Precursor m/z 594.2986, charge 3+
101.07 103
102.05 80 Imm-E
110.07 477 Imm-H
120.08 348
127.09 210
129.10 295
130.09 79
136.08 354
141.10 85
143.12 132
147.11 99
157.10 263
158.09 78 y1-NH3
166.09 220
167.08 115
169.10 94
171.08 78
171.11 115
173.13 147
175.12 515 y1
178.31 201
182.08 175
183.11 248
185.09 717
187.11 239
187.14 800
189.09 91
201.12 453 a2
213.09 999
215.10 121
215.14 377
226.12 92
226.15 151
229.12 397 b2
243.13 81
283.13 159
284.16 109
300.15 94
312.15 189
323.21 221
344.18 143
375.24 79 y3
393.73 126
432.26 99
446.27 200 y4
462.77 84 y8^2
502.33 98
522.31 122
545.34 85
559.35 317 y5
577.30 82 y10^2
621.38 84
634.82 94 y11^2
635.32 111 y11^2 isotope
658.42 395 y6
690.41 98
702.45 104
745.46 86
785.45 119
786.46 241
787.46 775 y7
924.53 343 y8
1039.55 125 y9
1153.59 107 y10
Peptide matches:
- IDVANN[Deamidated]NDHEVLATVR | high
- IDVAN[Deamidated]NNDHEVLATVR | very low
Chemical formula: C74H121N23O28 | Calculated monoisotopic mass: 1779.8751 Da | Explained intensity: 34% | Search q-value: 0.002 | Species: Scylla paramamosain | Observed mass: 1779.874 Da

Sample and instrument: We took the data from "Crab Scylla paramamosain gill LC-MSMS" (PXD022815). Species of origin: Scylla paramamosain. Digestion enzyme: trypsin. Instrument and fragmentation method: Orbitrap Fusion Lumos, HCD.